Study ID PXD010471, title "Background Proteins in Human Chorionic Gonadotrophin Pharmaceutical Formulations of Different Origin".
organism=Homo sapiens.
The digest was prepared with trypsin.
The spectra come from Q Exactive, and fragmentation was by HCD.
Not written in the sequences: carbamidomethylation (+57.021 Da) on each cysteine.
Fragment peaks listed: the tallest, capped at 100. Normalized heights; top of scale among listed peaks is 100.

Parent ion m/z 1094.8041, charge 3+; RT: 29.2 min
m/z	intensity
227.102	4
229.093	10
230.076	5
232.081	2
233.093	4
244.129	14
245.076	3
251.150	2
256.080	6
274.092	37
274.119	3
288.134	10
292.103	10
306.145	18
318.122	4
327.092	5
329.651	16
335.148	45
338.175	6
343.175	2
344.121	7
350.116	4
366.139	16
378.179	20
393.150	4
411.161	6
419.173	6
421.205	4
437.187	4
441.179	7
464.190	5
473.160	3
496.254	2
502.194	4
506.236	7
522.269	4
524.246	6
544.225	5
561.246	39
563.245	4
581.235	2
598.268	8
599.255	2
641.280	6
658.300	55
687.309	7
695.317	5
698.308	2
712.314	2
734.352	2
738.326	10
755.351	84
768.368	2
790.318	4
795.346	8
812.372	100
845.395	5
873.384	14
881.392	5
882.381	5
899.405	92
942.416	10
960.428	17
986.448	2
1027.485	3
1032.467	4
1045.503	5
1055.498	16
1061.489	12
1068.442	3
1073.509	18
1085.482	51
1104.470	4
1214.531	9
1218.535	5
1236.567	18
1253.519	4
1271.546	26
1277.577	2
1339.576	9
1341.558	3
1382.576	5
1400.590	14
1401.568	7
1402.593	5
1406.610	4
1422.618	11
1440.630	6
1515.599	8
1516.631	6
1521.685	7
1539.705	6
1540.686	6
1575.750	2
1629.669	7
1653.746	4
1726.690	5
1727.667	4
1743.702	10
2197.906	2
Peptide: FTMIGEHSIYCTVNNDEGEWSGPPPECR (95%) / FTMGIEHSIYCTVNNDEGEWSGPPPECR (5%)
The order of two neighbouring residues is in doubt.
Mods: only the fixed ones; Elemental formula: C140H204N38O48S3; Error: +1.6 ppm; Intensity explained: 67%; Bond coverage: 16 of 27; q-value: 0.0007; Protein match: Complement decay-accelerating factor (CD55, P08174); Protein positions: 257-284; Protein's organism: Homo sapiens; Precursor neutral mass: 3281.390 Da; Specificity: one end was not made by the enzyme
Peak identities (first sequence):
m/z 227.102: int(PE)
m/z 229.093: int(NN)
m/z 230.076: int(ND)
m/z 233.093: int(TM)
m/z 245.076: int(DE)
m/z 274.119: int(WS)
m/z 318.122: y2-NH3
m/z 329.651: y5++
m/z 335.148: y2
m/z 344.121: int(NND)
m/z 378.179: y6++
m/z 411.161: int(GEHS)
m/z 421.205: int(PPPE)
m/z 437.187: int(IYC)
m/z 464.190: y3
m/z 473.160: int(NNDE)
m/z 502.194: int(EGEW)
m/z 544.225: y4-NH3
m/z 561.246: y4
m/z 581.235: int(PPPEC)
m/z 599.255: y10-NH3++
m/z 641.280: y5-NH3
m/z 658.300: y5
m/z 738.326: y6-NH3
m/z 755.351: y6
m/z 795.346: y7-NH3
m/z 812.372: y7
m/z 881.392: y8-H2O
m/z 882.381: y8-NH3
m/z 899.405: y8
m/z 1068.442: y9-NH3
m/z 1085.482: y9
m/z 1214.531: y10
m/z 1253.519: y11-H2O
m/z 1271.546: y11
m/z 1339.576: b11
m/z 1382.576: y12-H2O
m/z 1400.590: y12
m/z 1401.568: b25-NH3++
m/z 1422.618: b12-H2O
m/z 1440.630: b12
m/z 1515.599: y13
m/z 1521.685: b13-H2O
m/z 1539.705: b13
m/z 1629.669: y14
m/z 1653.746: b14
m/z 1726.690: y15-NH3
m/z 1743.702: y15
m/z 2197.906: b19